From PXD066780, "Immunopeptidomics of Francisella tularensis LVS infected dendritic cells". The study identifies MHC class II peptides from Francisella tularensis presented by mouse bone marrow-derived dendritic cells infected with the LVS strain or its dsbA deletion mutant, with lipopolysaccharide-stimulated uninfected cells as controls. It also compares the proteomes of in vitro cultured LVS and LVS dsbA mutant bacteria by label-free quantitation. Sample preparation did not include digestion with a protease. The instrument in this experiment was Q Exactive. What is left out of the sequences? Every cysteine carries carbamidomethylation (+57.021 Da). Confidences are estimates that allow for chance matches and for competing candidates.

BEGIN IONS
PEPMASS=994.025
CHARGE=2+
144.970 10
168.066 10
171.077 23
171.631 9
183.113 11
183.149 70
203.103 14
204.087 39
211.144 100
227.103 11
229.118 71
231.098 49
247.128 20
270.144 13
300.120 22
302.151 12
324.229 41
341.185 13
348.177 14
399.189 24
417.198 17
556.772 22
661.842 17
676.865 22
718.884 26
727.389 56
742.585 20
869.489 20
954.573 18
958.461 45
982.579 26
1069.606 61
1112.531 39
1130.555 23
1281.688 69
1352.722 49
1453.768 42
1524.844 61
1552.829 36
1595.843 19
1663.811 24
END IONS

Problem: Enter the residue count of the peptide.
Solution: 18 residues in total.

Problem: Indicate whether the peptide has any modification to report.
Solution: No modification to report.

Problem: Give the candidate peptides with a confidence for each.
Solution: LPIPERYLSPDATVSTEV
Certainty: confident

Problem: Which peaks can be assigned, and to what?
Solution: y2 (247.128), y3 (348.177), y15 (1663.811), b2 (211.144), b3 (324.229), b7 (869.489), b8 (982.579), b9 (1069.606), b11 (1281.688), b12 (1352.722), b12++ (676.865), b13 (1453.768), b13++ (727.389), b14 (1552.829), y2-H2O (229.118), y4-H2O (417.198), a2 (183.149), a8 (954.573), a14 (1524.844), internal-TE-CO (203.103), internal-PE (227.103), internal-TE (231.098), internal-SPD (300.120)